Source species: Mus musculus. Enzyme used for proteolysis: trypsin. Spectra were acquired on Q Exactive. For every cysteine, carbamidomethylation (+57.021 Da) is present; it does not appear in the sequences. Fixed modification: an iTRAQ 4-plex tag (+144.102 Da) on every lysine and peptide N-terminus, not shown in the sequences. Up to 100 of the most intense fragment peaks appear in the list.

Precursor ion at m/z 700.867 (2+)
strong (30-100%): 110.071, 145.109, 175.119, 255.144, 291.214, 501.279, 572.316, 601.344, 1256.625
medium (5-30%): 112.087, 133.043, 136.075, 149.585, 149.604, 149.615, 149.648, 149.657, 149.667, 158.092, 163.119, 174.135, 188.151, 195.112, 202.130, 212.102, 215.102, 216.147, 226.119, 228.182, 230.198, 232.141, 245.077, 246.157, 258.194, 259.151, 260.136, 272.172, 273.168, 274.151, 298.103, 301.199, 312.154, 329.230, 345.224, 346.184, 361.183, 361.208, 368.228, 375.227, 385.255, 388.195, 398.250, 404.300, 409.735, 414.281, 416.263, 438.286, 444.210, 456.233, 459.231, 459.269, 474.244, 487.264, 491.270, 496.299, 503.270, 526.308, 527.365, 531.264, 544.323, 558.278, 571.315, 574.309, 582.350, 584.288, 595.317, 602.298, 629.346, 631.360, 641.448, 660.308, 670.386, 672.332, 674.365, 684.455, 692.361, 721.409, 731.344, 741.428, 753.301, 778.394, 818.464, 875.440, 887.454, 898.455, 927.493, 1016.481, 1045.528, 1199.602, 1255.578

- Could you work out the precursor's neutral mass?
  The neutral mass is 1399.719 Da, from (m/z − 1.00728) × 2.

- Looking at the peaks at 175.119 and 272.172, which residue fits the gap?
  gap=97.053; residue=proline (P); residue mass=97.053

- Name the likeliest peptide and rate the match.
  1) GGSQGEAVGELPR - very strong

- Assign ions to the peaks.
  175.119 = y1, 145.109 = whole tag, 255.144 = y2-NH3, 259.151 = b2, 660.308 = b6, 731.344 = b7, 272.172 = y2, 456.233 = b4-H2O, 158.092 = y1-NH3, 474.244 = b4, 927.493 = y9, 741.428 = y7, 385.255 = y3, 1016.481 = b10, 1199.602 = y12, 202.130 = b1, 346.184 = b3, 531.264 = b5, 571.315 = y5, 174.135 = a1, 692.361 = precursor-NH3²⁺, 670.386 = y6, 503.270 = a5, 112.087 = immonium R-NH3, 368.228 = y3-NH3

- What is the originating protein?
  2',3'-cyclic-nucleotide 3'-phosphodiesterase (Cnp, P16330), residues 356 to 368.

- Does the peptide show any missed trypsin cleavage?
  No missed sites.